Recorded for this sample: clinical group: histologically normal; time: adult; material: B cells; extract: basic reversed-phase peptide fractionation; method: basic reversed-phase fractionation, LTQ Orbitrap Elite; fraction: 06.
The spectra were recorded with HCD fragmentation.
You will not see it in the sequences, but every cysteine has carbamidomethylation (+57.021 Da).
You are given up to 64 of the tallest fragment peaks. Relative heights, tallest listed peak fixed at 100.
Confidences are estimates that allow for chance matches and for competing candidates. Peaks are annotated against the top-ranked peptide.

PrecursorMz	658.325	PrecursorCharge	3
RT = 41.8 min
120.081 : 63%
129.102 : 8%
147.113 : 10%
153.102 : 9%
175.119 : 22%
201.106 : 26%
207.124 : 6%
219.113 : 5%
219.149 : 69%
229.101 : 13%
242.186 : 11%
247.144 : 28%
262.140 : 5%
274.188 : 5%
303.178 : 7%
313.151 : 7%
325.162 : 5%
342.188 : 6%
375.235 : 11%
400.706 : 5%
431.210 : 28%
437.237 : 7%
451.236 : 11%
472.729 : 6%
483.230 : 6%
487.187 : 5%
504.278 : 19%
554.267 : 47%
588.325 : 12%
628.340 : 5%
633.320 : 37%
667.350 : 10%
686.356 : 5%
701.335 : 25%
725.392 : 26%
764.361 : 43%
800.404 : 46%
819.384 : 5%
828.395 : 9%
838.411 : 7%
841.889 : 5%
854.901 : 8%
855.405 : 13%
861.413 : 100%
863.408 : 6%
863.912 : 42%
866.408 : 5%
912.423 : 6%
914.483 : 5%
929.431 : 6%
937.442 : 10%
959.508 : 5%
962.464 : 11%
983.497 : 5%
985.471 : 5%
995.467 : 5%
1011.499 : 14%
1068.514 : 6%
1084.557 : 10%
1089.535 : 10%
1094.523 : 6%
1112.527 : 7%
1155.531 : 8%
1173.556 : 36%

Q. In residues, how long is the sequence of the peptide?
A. It contains 17 residues.

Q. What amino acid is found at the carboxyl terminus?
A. R, arginine.

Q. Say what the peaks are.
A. 175.119 [y1], 274.188 [y2], 375.235 [y3], 504.278 [y4], 633.320 [y5], 764.361 [y6], 861.413 [y7], 431.210 [y7^2], 962.464 [y8], 1173.556 [y10], 828.395 [y14^2], 863.912 [y15^2], 937.442 [y16^2], 247.144 [b2], 588.325 [b5], 800.404 [b7], 400.706 [b7^2], 1011.499 [b9], 472.729 [y8-H2O^2], 819.384 [y14-H2O^2], 854.901 [y15-H2O^2], 855.405 [y15-NH3^2], 219.149 [a2], 201.106 [int PM-CO], 219.113 [int FA], 229.101 [int PM], 313.151 [int PNT], 342.188 [int ANR], 483.230 [int NRPD], 487.187 [int PMEE], 120.081 [imm F]

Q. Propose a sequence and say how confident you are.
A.
1. VFANRPDPNTPMEETVR (0.99)

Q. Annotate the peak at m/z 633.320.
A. m/z 633.320, ion y5, the last 5 residues (EETVR), charge 1+.

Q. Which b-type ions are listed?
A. b2, b5, b7 and b9.